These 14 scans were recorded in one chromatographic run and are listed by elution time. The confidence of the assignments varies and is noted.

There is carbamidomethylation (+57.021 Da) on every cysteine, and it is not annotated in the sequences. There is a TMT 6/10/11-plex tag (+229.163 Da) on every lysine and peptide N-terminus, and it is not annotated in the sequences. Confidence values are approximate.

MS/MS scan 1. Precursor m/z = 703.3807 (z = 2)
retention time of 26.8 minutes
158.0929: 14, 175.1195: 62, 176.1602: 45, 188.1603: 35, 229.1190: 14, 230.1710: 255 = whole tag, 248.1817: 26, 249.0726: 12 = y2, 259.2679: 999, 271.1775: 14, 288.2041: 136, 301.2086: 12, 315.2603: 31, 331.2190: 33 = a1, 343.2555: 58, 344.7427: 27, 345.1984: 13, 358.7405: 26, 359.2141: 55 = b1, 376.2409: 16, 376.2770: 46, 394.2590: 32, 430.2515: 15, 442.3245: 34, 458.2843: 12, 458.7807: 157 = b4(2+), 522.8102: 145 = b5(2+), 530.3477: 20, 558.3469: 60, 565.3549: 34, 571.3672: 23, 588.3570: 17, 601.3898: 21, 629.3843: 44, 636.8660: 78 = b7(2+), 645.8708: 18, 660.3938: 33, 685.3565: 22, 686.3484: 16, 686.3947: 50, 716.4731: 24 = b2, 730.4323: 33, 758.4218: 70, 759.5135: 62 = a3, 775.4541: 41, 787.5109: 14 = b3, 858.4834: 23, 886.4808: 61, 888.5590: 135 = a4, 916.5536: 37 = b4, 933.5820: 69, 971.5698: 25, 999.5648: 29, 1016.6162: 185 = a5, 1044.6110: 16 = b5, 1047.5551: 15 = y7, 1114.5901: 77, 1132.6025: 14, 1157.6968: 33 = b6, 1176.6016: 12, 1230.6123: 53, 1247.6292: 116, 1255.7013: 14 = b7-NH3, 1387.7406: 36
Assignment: EKAEQLDD, fairly high
Chemical formula: C54[13C]8H102N12[15N]2O22; From protein: Diacylglycerol kinase (dagK, O31502); Location: 296-303

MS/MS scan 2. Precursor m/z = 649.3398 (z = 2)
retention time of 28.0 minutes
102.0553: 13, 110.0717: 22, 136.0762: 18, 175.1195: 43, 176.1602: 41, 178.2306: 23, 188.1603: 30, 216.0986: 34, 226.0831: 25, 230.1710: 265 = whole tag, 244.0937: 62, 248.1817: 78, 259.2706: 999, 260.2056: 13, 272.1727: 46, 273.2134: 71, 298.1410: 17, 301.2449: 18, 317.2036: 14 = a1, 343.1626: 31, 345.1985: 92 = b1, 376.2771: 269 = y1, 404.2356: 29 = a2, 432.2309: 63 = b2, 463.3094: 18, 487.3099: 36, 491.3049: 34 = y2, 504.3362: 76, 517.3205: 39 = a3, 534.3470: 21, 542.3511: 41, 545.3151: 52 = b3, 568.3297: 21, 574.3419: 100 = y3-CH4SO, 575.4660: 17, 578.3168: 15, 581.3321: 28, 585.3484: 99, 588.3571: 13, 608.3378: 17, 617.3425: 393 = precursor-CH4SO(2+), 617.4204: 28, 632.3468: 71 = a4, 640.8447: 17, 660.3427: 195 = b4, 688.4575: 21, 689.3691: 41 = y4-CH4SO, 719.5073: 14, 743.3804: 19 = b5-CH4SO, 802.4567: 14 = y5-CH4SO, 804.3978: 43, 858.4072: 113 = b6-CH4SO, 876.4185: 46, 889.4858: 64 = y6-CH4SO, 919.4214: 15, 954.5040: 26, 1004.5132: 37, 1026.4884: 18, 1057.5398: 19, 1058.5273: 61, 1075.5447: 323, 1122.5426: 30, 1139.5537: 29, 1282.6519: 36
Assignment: DSLDM(+15.99)DK, fairly high
Chemical formula: C48[13C]8H94N10[15N]2O20S; From protein: Methylenetetrahydrofolate--tRNA-(uracil-5-)-methyltransferase TrmFO (trmFO, P39815); Location: 169-175

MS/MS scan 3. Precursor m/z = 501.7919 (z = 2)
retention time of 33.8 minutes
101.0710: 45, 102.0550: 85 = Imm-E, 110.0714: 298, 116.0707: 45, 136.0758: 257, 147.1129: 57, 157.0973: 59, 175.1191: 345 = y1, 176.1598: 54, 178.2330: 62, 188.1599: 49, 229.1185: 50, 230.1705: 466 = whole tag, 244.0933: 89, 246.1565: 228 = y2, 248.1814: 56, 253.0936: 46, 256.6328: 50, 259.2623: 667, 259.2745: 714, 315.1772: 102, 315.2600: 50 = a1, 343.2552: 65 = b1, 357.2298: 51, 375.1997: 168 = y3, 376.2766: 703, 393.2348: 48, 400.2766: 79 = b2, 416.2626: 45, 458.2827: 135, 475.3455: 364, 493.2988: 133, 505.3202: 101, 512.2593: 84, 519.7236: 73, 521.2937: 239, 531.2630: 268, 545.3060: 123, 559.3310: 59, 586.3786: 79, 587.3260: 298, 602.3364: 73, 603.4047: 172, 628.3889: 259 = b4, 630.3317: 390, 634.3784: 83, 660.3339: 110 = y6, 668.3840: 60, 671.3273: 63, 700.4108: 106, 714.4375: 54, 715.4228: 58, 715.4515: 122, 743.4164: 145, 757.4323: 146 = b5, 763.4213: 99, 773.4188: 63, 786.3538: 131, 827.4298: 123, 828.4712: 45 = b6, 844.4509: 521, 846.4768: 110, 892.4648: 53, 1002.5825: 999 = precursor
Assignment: LGIDEAR, low

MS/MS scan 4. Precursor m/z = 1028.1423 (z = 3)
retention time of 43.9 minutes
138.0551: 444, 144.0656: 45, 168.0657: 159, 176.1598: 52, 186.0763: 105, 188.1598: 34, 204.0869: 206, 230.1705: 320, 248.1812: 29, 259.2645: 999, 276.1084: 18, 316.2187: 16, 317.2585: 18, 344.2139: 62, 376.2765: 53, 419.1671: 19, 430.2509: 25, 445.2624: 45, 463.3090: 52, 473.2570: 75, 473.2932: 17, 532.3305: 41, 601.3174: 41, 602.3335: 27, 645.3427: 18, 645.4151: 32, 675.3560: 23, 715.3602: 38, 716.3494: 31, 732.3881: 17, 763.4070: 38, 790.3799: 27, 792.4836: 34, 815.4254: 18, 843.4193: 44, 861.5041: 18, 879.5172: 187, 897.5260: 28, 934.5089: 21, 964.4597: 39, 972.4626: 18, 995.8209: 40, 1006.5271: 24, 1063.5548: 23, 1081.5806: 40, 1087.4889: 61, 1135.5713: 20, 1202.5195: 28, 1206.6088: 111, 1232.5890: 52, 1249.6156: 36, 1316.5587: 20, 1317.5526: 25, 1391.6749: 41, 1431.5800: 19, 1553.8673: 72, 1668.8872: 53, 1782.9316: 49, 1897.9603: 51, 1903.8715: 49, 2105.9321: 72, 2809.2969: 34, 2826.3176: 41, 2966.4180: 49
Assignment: no confident match

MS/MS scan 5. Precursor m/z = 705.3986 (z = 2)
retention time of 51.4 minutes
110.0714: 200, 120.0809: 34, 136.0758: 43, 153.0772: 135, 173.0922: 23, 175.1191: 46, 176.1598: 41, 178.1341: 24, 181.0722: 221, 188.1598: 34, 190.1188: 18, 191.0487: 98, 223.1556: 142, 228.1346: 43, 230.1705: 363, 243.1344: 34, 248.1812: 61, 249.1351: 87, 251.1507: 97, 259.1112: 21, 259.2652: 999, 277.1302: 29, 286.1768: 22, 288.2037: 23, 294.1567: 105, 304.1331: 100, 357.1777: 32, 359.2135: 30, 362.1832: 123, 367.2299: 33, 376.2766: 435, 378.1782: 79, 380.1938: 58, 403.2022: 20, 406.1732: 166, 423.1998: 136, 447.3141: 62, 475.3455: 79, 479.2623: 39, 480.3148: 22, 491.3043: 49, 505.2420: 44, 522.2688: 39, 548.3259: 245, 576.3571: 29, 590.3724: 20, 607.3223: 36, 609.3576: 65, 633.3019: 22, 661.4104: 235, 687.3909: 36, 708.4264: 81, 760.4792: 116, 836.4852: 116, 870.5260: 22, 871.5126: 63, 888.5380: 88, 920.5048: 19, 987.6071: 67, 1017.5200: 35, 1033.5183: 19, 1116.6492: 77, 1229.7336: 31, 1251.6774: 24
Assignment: unidentified

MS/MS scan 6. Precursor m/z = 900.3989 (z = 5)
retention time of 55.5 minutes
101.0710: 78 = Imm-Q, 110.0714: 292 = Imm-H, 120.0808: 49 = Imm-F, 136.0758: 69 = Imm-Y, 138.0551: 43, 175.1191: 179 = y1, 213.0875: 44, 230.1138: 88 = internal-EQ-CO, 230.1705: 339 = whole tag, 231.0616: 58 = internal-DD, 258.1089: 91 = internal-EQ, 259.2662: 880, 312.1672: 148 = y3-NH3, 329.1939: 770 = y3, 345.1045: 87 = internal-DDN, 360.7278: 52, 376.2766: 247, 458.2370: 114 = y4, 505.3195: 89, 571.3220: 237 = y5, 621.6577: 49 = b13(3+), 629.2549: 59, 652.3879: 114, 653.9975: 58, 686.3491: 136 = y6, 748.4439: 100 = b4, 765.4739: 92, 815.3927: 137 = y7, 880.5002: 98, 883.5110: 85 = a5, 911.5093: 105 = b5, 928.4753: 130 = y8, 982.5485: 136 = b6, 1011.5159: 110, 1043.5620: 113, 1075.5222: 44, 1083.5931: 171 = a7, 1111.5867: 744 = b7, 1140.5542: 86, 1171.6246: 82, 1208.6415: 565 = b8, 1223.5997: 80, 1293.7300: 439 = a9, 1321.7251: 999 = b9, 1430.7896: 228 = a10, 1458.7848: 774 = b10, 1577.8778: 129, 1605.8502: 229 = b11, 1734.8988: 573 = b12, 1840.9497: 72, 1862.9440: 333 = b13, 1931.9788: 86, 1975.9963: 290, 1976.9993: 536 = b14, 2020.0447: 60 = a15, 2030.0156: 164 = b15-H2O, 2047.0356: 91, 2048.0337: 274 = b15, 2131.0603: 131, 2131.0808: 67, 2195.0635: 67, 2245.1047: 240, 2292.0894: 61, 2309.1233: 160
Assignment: RQPHYAEPIHFEQNAMNVMDDNT(+79.97)MMEMLEDLEPGR, high
Chemical formula: C184[13C]4H291N51[15N]O64PS5; From protein: Uncharacterized protein YhcM (yhcM, P54597); Location: 117-151

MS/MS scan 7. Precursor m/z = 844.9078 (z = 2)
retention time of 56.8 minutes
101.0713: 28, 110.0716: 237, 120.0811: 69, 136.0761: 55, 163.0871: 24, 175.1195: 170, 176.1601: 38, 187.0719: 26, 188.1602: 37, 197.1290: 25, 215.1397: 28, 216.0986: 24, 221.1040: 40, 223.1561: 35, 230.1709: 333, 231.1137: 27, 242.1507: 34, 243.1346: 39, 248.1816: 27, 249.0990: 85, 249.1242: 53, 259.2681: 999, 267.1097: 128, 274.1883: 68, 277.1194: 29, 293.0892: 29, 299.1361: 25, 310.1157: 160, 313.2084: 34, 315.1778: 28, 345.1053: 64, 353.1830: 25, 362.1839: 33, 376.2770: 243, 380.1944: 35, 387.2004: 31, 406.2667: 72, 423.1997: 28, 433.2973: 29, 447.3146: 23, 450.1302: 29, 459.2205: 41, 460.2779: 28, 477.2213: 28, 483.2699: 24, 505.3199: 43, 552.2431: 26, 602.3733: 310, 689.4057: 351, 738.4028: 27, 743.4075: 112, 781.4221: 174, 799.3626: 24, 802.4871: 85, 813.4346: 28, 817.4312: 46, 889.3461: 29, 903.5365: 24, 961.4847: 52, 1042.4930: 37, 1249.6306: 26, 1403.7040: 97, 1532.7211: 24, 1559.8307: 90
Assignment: unidentified

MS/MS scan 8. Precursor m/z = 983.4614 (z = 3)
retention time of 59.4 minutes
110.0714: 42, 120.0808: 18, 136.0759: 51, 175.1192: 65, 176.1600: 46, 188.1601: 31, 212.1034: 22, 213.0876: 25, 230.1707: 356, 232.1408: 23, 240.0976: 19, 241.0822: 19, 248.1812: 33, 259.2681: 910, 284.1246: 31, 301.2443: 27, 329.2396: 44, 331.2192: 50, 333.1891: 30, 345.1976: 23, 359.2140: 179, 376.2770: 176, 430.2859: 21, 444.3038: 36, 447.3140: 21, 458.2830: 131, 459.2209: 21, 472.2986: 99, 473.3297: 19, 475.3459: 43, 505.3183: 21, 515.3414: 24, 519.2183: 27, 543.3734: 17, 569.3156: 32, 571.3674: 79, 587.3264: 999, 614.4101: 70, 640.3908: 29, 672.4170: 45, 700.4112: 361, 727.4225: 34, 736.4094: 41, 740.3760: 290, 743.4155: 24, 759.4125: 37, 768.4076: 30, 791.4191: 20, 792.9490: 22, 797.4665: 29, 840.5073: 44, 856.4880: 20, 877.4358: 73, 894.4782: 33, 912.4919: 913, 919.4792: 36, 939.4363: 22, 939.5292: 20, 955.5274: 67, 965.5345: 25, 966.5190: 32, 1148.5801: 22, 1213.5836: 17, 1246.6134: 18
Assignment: none found

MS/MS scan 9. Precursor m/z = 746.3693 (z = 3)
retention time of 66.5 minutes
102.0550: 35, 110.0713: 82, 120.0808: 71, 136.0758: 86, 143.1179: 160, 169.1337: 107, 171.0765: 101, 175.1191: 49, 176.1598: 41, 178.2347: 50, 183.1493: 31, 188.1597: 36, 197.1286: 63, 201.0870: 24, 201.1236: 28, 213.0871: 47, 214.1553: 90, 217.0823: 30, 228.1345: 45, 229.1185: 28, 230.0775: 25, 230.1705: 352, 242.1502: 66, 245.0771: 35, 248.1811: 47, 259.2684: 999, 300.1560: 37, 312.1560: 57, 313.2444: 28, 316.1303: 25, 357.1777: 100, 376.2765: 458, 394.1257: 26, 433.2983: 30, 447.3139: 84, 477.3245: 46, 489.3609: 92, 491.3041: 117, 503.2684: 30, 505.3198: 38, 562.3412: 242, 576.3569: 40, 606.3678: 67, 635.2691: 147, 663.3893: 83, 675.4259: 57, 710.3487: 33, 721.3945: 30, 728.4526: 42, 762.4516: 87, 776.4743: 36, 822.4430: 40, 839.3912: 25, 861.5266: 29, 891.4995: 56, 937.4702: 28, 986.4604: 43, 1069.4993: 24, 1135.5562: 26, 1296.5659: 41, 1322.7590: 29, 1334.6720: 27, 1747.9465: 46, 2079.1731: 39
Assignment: unknown

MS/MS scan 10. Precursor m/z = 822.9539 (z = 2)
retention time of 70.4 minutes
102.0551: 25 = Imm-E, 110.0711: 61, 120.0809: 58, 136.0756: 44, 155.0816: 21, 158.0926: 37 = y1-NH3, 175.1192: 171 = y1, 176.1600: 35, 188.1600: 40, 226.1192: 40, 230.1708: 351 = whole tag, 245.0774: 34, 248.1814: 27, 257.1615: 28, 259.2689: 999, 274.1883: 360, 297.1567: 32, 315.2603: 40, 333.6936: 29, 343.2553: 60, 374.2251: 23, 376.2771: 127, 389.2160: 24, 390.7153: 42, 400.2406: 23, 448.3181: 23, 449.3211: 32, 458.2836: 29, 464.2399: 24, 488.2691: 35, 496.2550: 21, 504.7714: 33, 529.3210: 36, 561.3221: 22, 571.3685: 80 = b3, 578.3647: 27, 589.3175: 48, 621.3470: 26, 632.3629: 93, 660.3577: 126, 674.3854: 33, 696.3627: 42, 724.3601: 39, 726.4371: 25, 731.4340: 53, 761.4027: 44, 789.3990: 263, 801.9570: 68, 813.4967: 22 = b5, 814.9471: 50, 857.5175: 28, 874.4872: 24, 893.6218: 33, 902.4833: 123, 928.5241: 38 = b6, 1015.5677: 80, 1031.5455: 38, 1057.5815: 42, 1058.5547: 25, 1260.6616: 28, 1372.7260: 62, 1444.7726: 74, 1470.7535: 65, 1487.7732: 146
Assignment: ELVIEDSIVNER, low
Probable second peptide in the scan: GSNTAEILLEDVR, 2+, precursor 823.45. Ions: y2 274.1883, b2 374.2251, y3 389.2160, b3 488.2691, b4 589.3175, b5 660.3577, b6 789.3990, y7 857.5175, b7 902.4833, b8 1015.5677, b11 1372.7260

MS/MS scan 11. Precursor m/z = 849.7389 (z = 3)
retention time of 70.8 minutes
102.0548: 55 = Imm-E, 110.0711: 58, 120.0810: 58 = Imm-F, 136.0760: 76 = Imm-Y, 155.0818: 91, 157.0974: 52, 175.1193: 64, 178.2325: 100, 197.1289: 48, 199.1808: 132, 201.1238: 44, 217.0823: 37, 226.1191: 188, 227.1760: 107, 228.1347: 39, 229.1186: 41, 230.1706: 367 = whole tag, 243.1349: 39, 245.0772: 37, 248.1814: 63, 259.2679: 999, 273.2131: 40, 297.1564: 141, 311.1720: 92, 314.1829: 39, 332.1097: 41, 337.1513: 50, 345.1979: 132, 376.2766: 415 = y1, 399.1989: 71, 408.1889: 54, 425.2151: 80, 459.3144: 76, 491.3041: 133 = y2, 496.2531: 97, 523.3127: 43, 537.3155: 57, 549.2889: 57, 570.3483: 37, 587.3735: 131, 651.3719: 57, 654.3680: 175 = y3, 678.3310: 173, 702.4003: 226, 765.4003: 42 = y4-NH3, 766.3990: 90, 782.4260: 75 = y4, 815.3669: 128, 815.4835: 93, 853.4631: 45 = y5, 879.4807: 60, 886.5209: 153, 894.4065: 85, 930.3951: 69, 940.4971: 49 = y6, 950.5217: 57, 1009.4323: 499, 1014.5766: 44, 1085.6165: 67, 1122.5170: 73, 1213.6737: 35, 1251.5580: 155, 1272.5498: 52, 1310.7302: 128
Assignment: NGFETDDLEIDESAQYDK, fairly high
Chemical formula: C104[13C]8H169N23[15N]2O42; From protein: Sporulation protein YpeB (ypeB, P38490); Location: 308-325

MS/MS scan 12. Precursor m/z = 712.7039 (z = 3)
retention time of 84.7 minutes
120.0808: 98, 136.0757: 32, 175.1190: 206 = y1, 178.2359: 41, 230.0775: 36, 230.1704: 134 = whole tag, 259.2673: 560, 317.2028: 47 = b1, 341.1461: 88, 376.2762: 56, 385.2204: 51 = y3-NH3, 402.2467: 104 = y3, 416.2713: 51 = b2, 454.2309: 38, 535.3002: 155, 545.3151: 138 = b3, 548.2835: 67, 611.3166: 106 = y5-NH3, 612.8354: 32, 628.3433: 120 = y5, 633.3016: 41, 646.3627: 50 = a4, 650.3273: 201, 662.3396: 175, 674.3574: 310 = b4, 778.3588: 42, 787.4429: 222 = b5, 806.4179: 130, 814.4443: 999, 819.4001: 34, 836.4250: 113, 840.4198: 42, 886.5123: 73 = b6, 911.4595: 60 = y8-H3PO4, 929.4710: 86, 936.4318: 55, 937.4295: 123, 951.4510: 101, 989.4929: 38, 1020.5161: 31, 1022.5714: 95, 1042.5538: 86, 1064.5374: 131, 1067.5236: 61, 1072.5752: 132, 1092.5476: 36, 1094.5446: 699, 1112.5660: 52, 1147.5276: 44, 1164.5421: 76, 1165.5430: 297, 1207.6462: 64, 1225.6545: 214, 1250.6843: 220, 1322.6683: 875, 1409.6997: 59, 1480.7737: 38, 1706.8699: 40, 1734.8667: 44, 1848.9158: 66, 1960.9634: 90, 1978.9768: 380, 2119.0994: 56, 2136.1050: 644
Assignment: SVEELVAGLDS(+79.97)VPENIR, fairly high
Chemical formula: C86[13C]4H152N22[15N]O34P; From protein: Superoxide dismutase (sodA, U5LXE7); Location: 31-47

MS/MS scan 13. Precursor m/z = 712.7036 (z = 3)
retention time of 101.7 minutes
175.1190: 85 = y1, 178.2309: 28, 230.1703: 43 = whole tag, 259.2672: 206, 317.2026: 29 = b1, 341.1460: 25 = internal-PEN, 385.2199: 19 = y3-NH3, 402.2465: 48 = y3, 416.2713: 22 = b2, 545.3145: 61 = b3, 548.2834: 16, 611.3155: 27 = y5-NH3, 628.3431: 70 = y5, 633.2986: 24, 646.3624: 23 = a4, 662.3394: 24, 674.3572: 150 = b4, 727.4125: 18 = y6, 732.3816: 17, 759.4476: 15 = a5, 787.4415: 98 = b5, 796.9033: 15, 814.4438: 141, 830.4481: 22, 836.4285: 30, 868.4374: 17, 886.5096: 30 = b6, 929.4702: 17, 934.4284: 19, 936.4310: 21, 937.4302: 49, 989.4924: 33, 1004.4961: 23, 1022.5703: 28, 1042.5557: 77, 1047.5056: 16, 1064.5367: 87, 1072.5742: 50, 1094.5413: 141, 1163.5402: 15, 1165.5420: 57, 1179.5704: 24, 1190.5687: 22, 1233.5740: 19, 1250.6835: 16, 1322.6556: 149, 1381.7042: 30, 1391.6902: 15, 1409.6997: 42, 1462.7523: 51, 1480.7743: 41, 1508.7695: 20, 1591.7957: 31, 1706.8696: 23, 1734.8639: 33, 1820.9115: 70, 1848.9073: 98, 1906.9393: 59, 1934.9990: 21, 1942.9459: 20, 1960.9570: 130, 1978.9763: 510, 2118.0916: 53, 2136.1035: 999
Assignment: SVEELVAGLDS(+79.97)VPENIR, fairly high
Chemical formula: C86[13C]4H152N22[15N]O34P; From protein: Superoxide dismutase (sodA, U5LXE7); Location: 31-47

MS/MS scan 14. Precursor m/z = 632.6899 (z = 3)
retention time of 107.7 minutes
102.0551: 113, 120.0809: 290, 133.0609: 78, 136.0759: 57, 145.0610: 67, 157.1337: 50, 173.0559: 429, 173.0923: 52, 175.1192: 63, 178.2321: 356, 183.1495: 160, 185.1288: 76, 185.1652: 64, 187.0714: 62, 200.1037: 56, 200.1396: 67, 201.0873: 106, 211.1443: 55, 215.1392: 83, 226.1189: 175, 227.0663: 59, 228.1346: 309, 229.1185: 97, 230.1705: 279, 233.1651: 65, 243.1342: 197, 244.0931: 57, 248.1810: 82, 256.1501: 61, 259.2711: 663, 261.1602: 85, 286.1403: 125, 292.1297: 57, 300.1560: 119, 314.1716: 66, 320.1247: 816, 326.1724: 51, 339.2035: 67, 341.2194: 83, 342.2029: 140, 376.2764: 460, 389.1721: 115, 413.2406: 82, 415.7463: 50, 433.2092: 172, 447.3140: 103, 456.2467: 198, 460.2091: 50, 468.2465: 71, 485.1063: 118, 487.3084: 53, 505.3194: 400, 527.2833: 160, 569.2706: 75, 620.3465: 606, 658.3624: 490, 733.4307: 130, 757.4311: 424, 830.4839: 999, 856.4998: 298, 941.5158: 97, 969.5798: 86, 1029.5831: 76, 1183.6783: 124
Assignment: not identified

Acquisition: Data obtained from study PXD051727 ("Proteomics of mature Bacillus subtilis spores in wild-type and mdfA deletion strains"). The material is from Bacillus subtilis PY79. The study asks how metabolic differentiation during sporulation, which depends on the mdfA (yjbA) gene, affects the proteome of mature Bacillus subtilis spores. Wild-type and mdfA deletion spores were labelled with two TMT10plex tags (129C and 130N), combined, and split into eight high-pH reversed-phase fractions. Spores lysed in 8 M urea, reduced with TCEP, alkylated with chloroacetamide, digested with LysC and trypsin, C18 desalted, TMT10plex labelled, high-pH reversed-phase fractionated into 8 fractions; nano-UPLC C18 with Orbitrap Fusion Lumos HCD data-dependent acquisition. Proteolytic enzyme: trypsin.